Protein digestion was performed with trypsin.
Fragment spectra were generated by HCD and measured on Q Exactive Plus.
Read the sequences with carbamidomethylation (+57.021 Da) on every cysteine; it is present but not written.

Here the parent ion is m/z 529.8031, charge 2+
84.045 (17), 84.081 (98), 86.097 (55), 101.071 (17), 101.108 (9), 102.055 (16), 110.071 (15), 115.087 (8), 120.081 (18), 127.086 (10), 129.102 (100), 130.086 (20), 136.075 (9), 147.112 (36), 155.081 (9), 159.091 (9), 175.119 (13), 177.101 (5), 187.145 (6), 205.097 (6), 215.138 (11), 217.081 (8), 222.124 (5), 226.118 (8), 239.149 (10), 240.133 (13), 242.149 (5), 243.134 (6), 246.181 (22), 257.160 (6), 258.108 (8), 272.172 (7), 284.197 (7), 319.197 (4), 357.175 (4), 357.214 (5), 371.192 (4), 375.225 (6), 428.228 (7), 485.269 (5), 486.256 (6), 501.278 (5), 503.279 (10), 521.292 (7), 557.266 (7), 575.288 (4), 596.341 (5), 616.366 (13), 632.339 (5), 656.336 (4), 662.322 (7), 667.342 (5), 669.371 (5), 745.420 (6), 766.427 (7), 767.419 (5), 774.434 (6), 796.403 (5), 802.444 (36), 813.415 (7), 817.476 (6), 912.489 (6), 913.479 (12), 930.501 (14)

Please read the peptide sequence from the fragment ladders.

From precursor m/z 529.8031 and charge 2+, the neutral mass comes to 1057.592 Da.

Here is the y series, read from the C-terminus and starting from water plus a proton (19.018):
y1 147.112: +128.094 = K
y2 246.181: +99.069 = V
y3 375.225: +129.044 = E
y4 503.279: +128.054 = Q
y5 616.366: +113.087 = L/I
y6 802.444: +186.078 = W
y7 930.501: +128.057 = Q
Last y ion to whole peptide (MH+): 128.10 = K

b ladder (N-terminus first), start = proton (1.007):
b2 257.160: +256.153 = a gap, perhaps K + Q
b? 813.415: +556.255 = a gap, left open
b? 912.489: +99.074 = V
Step from the final b ion to the whole peptide (MH+ - H2O): 128.10 = K

Peptide match KQWLQEVK; calc. mass 1057.592 Da. Note that the steps do not separate L from I.

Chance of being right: 0.99
Marked peaks: 147.112 = y1; 246.181 = y2; 375.225 = y3; 503.279 = y4; 616.366 = y5; 802.444 = y6; 930.501 = y7; 257.160 = b2; 813.415 = b6; 912.489 = b7; 129.102 = y1-H2O; 130.086 = y1-NH3; 357.214 = y3-H2O; 485.269 = y4-H2O; 486.256 = y4-NH3; 913.479 = y7-NH3; 239.149 = b2-H2O; 240.133 = b2-NH3; 796.403 = b6-NH3; 101.108 = a1; 521.292 = p-NH3(2+); 357.175 = int QEV; 371.192 = int LQE; 428.228 = int QWL; 557.266 = int WLQE; 84.045 = imm E-H2O; 84.081 = imm K-NH3; 86.097 = imm L/I; 101.071 = imm Q; 102.055 = imm E; 159.091 = imm W